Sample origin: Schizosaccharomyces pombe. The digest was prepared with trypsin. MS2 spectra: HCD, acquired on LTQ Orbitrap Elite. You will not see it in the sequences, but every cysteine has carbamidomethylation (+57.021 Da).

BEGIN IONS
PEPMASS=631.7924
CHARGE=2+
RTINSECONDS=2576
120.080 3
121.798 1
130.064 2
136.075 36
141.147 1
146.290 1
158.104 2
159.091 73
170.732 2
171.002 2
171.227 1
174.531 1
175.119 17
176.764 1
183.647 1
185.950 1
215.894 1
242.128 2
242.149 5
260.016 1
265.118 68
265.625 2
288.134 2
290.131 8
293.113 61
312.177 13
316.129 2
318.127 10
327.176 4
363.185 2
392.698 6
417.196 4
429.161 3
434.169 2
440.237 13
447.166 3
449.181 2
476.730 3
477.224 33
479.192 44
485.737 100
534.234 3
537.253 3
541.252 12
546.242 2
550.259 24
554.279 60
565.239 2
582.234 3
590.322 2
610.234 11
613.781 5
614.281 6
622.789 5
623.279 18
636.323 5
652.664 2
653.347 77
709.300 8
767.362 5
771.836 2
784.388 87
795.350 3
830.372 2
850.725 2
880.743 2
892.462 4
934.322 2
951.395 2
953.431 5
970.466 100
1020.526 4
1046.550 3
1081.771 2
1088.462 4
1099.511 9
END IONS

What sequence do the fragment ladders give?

Precursor: m/z 631.7924; charge: 2+; neutral mass: 1261.570 Da.

y ladder, read from the C-terminal end, beginning with water plus a proton (19.018):
y1 175.119: +156.101 = R
y2 312.177: +137.058 = H
y3 440.237: +128.060 = Q
y4 554.279: +114.042 = N
y5 653.347: +99.068 = V
y6 784.388: +131.041 = M
y7 970.466: +186.078 = W
y8 1099.511: +129.045 = E
Delta mass, final y ion to intact peptide (MH+): 163.07 = Y

Starting from a proton (1.007), the b series reads from the N-terminus:
b2 293.113: +292.106 = a gap (could be E + Y, in either order)
b3 479.192: +186.079 = W
b4 610.234: +131.042 = M
b5 709.300: +99.066 = V
b7 951.395: +242.095 = a gap (could be N + Q, in either order)
b8 1088.462: +137.067 = H
Last b ion to whole peptide (MH+, less water): 156.10 = R

Peptide matched to the spectrum: YEWMVNQHR, computed mass 1261.566 Da.

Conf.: 99%
Fragment matches: 175.119 = y1 | 312.177 = y2 | 440.237 = y3 | 554.279 = y4 | 653.347 = y5 | 327.176 = y5²⁺ | 784.388 = y6 | 392.698 = y6²⁺ | 970.466 = y7 | 485.737 = y7²⁺ | 1099.511 = y8 | 550.259 = y8²⁺ | 293.113 = b2 | 479.192 = b3 | 610.234 = b4 | 709.300 = b5 | 951.395 = b7 | 1088.462 = b8 | 537.253 = y4-NH3 | 636.323 = y5-NH3 | 767.362 = y6-NH3 | 477.224 = y7-NH3²⁺ | 541.252 = y8-H2O²⁺ | 265.118 = a2 | 582.234 = a4 | 622.789 = precursor-H2O²⁺ | 623.279 = precursor-NH3²⁺ | 288.134 = int(EW-CO) | 290.131 = int(WM-CO) | 316.129 = int(EW) | 318.127 = int(WM) | 417.196 = int(WMV) | 429.161 = int(EWM-H2O) | 447.166 = int(EWM) | 546.242 = int(EWMV) | 136.075 = imm. Y | 159.091 = imm. W